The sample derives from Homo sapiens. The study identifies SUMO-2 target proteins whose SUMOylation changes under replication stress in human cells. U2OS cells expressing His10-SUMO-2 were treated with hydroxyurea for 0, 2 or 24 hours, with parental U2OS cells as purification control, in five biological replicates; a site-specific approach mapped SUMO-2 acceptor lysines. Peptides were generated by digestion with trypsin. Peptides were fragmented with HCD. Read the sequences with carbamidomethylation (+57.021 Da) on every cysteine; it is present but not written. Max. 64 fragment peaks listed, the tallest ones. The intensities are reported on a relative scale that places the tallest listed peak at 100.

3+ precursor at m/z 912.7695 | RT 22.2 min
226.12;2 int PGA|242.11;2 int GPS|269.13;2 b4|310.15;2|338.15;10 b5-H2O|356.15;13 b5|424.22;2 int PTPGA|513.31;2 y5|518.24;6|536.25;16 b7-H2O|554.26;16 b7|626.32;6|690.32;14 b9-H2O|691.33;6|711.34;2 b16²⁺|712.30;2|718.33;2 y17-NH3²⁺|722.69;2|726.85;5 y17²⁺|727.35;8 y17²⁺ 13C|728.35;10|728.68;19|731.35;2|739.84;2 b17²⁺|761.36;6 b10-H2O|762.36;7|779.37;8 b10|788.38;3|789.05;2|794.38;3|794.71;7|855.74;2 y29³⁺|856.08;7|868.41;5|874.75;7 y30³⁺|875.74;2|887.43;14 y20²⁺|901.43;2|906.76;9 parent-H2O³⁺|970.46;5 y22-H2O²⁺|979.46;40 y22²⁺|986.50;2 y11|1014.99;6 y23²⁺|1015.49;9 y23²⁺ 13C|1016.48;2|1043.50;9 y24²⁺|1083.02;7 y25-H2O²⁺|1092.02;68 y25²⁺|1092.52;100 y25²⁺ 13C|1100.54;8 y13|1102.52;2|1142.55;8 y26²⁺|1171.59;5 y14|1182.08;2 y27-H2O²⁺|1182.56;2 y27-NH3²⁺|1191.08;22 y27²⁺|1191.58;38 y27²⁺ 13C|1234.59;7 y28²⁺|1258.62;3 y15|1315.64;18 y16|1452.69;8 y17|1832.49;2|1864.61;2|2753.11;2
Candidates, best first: {"GGGPSPTPGAPSPSHHGSAGGGGGSSQGPALR": "very likely"}
Precursor mass error: +3.9 ppm
Intensity explained: 83%
Backbone bonds with an ion: 17 of 31
From protein: SH3 and multiple ankyrin repeat domains protein 1 (SHANK1, Q9Y566)
Organism: Homo sapiens
Precursor neutral mass: 2735.287 Da
Order taken from the database: P11-S12, P13-H15, G22-Q27, G28-R32